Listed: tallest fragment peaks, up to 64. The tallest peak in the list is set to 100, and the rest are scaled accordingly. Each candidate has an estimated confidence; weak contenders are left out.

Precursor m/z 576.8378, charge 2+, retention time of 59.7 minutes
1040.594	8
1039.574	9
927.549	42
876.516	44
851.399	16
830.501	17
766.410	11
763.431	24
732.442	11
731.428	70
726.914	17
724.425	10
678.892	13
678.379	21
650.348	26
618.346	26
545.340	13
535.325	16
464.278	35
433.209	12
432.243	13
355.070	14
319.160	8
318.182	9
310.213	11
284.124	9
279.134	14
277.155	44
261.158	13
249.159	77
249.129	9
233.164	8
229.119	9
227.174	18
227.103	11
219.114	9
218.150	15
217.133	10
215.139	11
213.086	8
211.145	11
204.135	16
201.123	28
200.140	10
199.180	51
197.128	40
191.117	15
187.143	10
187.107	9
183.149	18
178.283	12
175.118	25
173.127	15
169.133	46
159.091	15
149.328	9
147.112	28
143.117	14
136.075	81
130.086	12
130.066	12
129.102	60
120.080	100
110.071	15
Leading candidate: LYLIDFGLAK (confidence 0.50); or LYIIDFGLAK (confidence 0.50)
The I/L forms fit the peaks equally well.
Neutral mass: 1151.661 Da
Ions assigned, assuming the first: imm. F 120.08 | imm. Y 136.08 | a2 249.16 | y1-H2O 129.10 | b2 277.16 | y8 876.52 | y1 147.11 | y2-NH3 201.12 | y6 650.35 | b5 618.35 | y7 763.43 | y5 535.33 | y2 218.15 | y1-NH3 130.09 | internal-IDFG 433.21 | y2-H2O 200.14 | y9 1039.57 | internal-FGL 318.18

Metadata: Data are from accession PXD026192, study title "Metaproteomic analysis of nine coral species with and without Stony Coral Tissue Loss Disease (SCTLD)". Conditions of this sample: organism: Dichocoenia stokesii; material: coral nubbin (tissue with skeleton). Protein cleavage by trypsin. Acquisition instrument: Orbitrap Fusion Lumos.